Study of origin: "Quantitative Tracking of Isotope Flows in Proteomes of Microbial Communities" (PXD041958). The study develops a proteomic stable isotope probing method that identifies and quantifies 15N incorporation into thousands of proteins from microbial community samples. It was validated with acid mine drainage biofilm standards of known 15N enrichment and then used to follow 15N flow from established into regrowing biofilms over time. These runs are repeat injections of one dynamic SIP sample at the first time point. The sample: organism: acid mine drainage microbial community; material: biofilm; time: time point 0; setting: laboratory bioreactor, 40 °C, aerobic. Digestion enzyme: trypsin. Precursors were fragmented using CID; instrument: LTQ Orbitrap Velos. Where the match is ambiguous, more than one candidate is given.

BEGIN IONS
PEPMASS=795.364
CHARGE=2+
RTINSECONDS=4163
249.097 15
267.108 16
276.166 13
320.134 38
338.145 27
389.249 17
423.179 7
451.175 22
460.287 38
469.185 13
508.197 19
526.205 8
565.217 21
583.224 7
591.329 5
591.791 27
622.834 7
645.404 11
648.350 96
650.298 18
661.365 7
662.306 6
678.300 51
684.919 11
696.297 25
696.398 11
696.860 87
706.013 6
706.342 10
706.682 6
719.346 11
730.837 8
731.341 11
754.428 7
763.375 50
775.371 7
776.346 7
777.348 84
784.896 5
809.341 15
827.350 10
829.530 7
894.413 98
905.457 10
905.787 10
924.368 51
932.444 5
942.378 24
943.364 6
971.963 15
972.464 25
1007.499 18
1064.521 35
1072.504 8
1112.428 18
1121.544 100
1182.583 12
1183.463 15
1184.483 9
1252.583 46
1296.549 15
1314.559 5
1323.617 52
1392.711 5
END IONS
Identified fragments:
mz,ion
276.166,y2 +TR
389.249,y3 +L
460.287,y4 +A
591.329,y5 +M
648.350,y6 +G
763.375,y7 +N(+0.98)
894.413,y8 +M
1007.499,y9 +I
1064.521,y10 +G
1121.544,y11 +G
1252.583,y12 +M
1323.617,y13 +A
730.837,y14(2+) +H
267.108,b2 +EH
338.145,b3 +A
469.185,b4 +M
526.205,b5 +G
583.224,b6 +G
827.350,b8 +IM
942.378,b9 +N(+0.98)
1314.559,b13
249.097,b2-H2O
320.134,b3-H2O
451.175,b4-H2O
508.197,b5-H2O
565.217,b6-H2O
678.300,b7-H2O
809.341,b8-H2O
924.368,b9-H2O
1112.428,b11-H2O
1183.463,b12-H2O
1296.549,b13-H2O
731.341,y14(2+)+i
Candidate: EHAMGGIMN(+0.98)GMALTR 0.99
Mods: deamidation on N9
Calculated mass: 1588.7160 Da
Matched intensity: 67%
Bond coverage: 13 of 14
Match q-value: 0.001